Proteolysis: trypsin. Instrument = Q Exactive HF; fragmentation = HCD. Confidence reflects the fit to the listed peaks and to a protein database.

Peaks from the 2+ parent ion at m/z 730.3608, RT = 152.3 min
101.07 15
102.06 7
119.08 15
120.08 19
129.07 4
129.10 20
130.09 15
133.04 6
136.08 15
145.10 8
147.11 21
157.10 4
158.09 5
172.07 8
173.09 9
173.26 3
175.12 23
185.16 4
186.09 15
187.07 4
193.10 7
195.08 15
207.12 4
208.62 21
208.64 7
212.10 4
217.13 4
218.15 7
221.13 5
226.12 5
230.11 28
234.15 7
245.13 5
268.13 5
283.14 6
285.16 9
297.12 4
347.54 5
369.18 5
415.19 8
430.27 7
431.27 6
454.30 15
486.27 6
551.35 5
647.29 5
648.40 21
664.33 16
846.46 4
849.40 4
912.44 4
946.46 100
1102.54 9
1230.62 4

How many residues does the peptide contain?
13 residues.

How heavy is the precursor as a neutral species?
That works out to 1458.707 Da: (m/z − 1.00728) × 2.

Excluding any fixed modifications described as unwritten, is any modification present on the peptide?
Nope.

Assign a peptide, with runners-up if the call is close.
TQQGVPGQPMNFR
Confidence: confident

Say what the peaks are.
immonium Q 101.07 | immonium F 120.08 | y1-NH3 158.09 | y1 175.12 | b2-H2O 212.10 | b2 230.11 | internal-PGQ 283.14 | internal-QGV 285.16 | b4 415.19 | y5-NH3 647.29 | y5 664.33 | y7 849.40 | y8 946.46 | y10 1102.54 | y11 1230.62

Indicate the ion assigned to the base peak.
The m/z 946.46 peak is y8, meaning the last 8 residues (PGQPMNFR), charge 1+.

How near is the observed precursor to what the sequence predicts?
Theoretical m/z = 730.3592, thus error = +2.2 ppm.

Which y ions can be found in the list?
y1, y5, y7, y8, y10 and y11.